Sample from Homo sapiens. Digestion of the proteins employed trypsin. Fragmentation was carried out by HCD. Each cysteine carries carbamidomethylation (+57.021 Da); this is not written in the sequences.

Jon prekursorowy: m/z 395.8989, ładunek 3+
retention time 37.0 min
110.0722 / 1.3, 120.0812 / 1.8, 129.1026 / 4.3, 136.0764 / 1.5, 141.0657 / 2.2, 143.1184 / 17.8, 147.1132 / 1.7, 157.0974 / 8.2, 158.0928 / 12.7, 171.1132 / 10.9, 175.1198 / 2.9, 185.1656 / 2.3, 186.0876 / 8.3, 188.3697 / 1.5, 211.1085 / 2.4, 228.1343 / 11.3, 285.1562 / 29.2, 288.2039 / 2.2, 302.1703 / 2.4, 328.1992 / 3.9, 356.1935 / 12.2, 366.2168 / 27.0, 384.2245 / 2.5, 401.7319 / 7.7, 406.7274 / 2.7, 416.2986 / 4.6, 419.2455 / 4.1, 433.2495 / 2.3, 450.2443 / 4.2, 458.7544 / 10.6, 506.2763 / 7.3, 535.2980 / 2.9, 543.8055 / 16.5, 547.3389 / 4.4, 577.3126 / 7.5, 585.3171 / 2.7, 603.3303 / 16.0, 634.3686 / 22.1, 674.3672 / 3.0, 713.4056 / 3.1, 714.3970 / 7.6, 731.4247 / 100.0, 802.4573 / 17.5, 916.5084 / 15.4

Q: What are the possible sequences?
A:
  VGLNAPSMLRK 99%

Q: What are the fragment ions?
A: 147.11 -> y1 +K, 416.30 -> y3 +LR, 547.34 -> y4 +M, 634.37 -> y5 +S, 731.42 -> y6 +P, 366.22 -> y6²⁺, 802.46 -> y7 +A, 401.73 -> y7²⁺, 916.51 -> y8 +N, 458.75 -> y8²⁺, 543.81 -> y10²⁺ +GL, 157.10 -> b2 +VG, 384.22 -> b4 +LN, 713.41 -> y6-H2O, 714.40 -> y6-NH3, 450.24 -> y8-NH3²⁺, 535.30 -> b6-NH3, 129.10 -> a2, 143.12 -> int(GL-CO), 158.09 -> int(NA-CO), 171.11 -> int(GL), 186.09 -> int(NA), 228.13 -> int(LN), 285.16 -> int(GLN), 356.19 -> int(GLNA), 585.32 -> int(PSMLR)

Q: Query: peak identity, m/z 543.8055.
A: The ion y10²⁺ accounts for m/z 543.8055: the last 10 residues (GLNAPSMLRK), charge 2+.

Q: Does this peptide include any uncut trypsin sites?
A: Cleavage did not occur after R10; the total is 1.